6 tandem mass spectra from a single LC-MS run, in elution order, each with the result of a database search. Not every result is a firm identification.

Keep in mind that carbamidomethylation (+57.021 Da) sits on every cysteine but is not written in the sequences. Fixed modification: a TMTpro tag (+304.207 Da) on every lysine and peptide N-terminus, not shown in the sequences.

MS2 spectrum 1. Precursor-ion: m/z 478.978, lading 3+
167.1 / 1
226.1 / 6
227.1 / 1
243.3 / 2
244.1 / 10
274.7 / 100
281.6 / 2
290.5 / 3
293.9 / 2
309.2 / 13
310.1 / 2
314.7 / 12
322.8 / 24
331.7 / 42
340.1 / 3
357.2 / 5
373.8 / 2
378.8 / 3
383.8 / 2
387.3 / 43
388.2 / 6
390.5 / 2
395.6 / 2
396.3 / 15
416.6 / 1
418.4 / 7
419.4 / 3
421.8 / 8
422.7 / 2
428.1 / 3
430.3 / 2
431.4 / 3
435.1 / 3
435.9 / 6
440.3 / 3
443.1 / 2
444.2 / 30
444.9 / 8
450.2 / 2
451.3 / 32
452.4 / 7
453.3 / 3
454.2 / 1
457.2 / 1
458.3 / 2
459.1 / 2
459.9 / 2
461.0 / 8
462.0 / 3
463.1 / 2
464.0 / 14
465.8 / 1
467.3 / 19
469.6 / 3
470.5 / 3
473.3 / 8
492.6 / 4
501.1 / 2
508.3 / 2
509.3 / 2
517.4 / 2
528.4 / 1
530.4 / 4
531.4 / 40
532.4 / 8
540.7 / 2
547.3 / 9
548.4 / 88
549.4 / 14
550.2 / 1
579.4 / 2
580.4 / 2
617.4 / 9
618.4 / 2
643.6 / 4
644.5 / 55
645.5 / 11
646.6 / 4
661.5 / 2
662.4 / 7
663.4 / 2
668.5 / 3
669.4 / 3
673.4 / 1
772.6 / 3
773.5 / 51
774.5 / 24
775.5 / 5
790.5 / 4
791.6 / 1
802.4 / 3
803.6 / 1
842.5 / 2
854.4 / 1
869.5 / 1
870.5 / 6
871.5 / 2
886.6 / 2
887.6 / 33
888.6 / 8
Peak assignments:
- 451.3: y1
- 548.4: y2
- 274.7: y2^2
- 662.4: y3
- 331.7: y3^2
- 396.3: y4^2
- 418.4: b1
- 531.4: b2
- 644.5: b3
- 773.5: b4
- 387.3: b4^2
- 887.6: b5
- 886.6: y5-18
- 322.8: b3^2 or y3-18^2
- 444.2: b5^2 or y5-17^2
- 473.3: precursor-18^3
- 452.4: y1 M+1
- 532.4: b2 M+1
- 549.4: y2 M+1
- 645.5: b3 M+1
- 663.4: y3 M+1
- 774.5: b4 M+1
- 888.6: b5 M+1
Putative peptide: LLLENPK (0.75); else ILIENPK (0.25)

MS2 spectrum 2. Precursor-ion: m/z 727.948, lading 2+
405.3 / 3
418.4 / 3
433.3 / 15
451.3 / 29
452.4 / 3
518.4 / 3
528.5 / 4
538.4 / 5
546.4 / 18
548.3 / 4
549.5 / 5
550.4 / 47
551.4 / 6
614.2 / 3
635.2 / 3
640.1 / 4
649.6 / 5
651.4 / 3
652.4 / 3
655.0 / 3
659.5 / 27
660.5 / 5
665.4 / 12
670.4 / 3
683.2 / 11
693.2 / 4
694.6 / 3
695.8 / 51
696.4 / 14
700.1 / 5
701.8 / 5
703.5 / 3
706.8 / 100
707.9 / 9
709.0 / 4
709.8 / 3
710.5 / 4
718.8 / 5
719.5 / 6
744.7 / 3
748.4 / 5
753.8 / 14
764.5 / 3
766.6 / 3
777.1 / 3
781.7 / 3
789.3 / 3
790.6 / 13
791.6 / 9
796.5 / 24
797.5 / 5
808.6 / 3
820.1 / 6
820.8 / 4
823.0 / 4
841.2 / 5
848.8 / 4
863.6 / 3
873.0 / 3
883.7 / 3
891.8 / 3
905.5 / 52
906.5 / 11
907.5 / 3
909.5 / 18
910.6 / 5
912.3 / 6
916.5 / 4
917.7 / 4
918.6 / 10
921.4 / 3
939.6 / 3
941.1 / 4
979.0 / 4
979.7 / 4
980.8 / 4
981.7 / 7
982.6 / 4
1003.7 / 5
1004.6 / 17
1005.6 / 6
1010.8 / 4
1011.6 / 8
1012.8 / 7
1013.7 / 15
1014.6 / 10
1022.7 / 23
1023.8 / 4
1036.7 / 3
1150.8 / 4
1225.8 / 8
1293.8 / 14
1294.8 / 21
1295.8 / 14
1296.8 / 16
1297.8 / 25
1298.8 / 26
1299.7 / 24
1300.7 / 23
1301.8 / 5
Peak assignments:
- 451.3: y1
- 550.4: y2
- 665.4: y3
- 796.5: y4
- 909.5: y5
- 1022.7: y6
- 433.3: b1
- 546.4: b2
- 659.5: b3
- 790.6: b4
- 905.5: b5
- 1004.6: b6
- 405.3: a1
- 518.4: a2
- 452.4: y1 M+1
- 551.4: y2 M+1
- 660.5: b3 M+1
- 797.5: y4 M+1
- 906.5: b5 M+1
- 910.6: y5 M+1
- 1023.8: y6 M+1
Putative peptide: QLIMDVK (0.99)
Theoretical neutral mass: 1453.8824 Da
Organism: Homo sapiens

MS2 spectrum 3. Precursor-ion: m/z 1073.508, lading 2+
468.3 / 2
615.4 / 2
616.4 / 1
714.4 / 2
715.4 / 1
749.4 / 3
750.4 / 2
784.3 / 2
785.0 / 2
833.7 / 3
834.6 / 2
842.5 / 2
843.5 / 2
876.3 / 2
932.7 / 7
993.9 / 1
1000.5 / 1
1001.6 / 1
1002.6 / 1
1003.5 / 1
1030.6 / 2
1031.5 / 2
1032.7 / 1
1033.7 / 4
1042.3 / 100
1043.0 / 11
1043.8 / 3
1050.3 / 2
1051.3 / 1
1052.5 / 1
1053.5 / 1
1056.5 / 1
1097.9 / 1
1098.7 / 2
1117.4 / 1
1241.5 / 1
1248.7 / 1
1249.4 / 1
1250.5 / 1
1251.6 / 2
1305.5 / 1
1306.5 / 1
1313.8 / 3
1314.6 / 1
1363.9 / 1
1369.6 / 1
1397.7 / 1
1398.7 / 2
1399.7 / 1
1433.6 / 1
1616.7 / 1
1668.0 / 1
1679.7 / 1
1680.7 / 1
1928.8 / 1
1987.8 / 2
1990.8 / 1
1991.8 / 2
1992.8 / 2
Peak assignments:
- 749.4: y7
- 714.4: b3
- 842.5: b4
- 1030.6: b6
- 1397.7: b9
Putative peptide: YFVQGMGYM(+15.99)PSASMTR (0.80); else YFVQGM(+15.99)GYMPSASMTR (0.05)
Organism: Homo sapiens

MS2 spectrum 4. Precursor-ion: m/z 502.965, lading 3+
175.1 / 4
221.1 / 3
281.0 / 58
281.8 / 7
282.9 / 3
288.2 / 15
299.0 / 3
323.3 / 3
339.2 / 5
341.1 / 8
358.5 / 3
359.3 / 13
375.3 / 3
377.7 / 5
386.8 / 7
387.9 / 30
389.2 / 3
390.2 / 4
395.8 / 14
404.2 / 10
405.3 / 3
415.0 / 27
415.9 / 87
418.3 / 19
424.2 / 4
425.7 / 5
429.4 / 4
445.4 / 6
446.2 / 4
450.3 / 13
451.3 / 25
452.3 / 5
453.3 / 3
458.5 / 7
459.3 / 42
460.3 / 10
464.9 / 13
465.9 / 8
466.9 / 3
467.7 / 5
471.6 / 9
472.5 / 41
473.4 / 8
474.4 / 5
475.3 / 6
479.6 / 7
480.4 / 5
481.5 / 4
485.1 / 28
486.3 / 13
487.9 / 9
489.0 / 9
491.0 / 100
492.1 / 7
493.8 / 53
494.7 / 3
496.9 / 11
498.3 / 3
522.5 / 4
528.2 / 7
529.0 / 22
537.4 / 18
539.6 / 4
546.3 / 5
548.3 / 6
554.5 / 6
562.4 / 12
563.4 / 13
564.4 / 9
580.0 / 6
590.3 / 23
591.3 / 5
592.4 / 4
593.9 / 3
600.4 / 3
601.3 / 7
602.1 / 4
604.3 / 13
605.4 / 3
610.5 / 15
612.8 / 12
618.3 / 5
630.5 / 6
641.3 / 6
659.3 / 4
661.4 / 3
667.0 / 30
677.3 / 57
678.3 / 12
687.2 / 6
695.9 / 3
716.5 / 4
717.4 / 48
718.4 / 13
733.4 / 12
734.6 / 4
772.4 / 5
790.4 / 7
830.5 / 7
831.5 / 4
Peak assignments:
- 175.1: y1
- 288.2: y2
- 590.3: y5
- 677.3: y6
- 790.4: y7
- 395.8: y7^2
- 487.9: y9^2
- 418.3: b1
- 604.3: b3
- 717.4: b4
- 830.5: b5
- 415.9: b5^2
- 459.3: b6^2
- 610.5: b9^2
- 667.0: b10^2
- 450.3: b6-18^2
- 493.8: b7-18^2
- 496.9: precursor-18^3
- 591.3: y5 M+1
- 605.4: b3 M+1
- 678.3: y6 M+1
- 718.4: b4 M+1
- 831.5: b5 M+1
Putative peptide: IDALLSSSQIR (0.99)
Theoretical neutral mass: 1505.8738 Da
Organism: Homo sapiens

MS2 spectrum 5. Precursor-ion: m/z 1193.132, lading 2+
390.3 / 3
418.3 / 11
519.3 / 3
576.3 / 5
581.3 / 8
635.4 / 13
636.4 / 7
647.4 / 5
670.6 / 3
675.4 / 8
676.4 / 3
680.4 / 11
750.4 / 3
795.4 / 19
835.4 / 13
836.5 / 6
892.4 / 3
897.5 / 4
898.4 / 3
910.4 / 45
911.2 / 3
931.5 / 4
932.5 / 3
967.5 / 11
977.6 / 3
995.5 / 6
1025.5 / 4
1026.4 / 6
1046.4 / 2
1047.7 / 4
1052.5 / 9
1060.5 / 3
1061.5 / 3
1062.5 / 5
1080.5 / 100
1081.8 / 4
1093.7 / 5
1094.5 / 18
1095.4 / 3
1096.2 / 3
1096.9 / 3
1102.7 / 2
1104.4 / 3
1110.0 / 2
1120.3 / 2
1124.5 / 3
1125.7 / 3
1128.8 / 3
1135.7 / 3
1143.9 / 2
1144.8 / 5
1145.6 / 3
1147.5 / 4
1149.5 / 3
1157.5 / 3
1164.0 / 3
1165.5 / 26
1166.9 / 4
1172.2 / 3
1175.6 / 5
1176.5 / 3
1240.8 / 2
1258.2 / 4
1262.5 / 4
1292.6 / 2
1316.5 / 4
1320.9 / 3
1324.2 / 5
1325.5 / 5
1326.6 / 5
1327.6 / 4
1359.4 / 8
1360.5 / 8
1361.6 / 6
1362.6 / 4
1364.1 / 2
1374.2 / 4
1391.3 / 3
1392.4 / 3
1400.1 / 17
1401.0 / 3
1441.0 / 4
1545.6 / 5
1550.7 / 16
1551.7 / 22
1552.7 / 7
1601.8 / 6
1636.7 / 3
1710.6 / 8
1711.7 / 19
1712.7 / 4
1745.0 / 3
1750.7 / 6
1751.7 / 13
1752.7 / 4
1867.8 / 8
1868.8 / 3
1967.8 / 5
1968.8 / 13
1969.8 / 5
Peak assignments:
- 635.4: y5
- 750.4: y6
- 897.5: y7
- 1025.5: y8
- 1124.5: y9
- 1550.7: y13
- 1710.6: y14
- 418.3: b1
- 519.3: b2
- 576.3: b3
- 675.4: b4
- 835.4: b5
- 1060.5: b7
- 1147.5: b8
- 1360.5: b10
- 390.3: a1
- 647.4: a4
- 676.4: b4 M+1
- 836.5: b5 M+1
- 1061.5: b7 M+1
- 1361.6: b10 M+1
Putative peptide: LTGVCPQSNVQFDFLTVR (0.90)
Theoretical neutral mass: 2384.2483 Da
Organism: Homo sapiens

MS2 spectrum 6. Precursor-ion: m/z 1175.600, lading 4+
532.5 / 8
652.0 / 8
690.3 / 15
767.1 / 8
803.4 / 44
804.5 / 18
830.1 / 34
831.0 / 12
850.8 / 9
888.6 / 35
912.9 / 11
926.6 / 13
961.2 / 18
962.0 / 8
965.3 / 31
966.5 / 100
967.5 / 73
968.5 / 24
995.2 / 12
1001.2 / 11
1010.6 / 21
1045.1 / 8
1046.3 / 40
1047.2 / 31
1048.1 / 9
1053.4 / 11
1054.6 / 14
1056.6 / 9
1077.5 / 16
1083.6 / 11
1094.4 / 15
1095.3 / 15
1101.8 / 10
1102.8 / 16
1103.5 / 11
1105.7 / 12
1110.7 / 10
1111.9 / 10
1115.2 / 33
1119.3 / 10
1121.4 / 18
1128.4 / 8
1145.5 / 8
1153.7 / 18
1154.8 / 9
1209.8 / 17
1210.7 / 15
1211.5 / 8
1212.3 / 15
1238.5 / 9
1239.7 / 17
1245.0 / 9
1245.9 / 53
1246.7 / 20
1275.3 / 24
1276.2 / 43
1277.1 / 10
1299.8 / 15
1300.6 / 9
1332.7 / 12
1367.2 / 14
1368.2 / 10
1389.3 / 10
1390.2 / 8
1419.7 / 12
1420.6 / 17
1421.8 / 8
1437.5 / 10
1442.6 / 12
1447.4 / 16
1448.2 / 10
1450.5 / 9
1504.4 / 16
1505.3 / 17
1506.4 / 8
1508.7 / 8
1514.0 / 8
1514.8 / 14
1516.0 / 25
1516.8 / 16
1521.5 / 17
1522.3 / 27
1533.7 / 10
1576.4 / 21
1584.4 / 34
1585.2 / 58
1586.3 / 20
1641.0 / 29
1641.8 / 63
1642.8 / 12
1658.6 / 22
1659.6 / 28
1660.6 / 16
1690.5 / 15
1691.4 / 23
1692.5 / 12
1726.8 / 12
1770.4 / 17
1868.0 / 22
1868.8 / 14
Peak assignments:
- 1094.4: y10
- 1238.5: y12
- 1658.6: y16
- 1046.3: y17^2
- 1209.8: y20^2
- 1275.3: y21^2
- 888.6: y22^3
- 1389.3: y23^2
- 926.6: y23^3
- 1584.4: y26^2
- 1056.6: y26^3
- 1641.0: y27^2
- 1690.5: y28^2
- 1299.8: y33^3
- 690.3: b5
- 803.4: b6
- 966.5: b7
- 1419.7: b12
- 767.1: b13^2
- 1521.5: b23^2
- 1514.8: b13-18
- 830.1: y16^2 or y8
- 1504.4: y25^2 or y14
- 804.5: b6 M+1
- 967.5: b7 M+1
- 1659.6: y16 M+1
Putative peptide: ALSGGLYPVSAVLCDDDIMLTIKPGEHGSTYGGNPLGCR (0.99)
Theoretical neutral mass: 4698.3741 Da
Organism: Homo sapiens

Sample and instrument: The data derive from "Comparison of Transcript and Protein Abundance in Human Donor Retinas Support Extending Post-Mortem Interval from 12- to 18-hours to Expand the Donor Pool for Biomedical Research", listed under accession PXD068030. Material from Homo sapiens was analysed. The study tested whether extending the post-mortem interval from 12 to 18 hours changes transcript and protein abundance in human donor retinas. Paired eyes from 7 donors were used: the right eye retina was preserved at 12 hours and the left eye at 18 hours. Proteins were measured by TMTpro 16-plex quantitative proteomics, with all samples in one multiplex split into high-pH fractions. Conditions of this sample: material: retina (macular punch inferior to fovea); mixed in multiplex: post-mortem interval 12 h and 18 h, 7 donors; fraction: high pH fraction 31% acetonitrile. The digest was prepared with trypsin. Acquisition: CID on Orbitrap Eclipse. Fragment masses are of low resolution, good to about 0.5 m/z.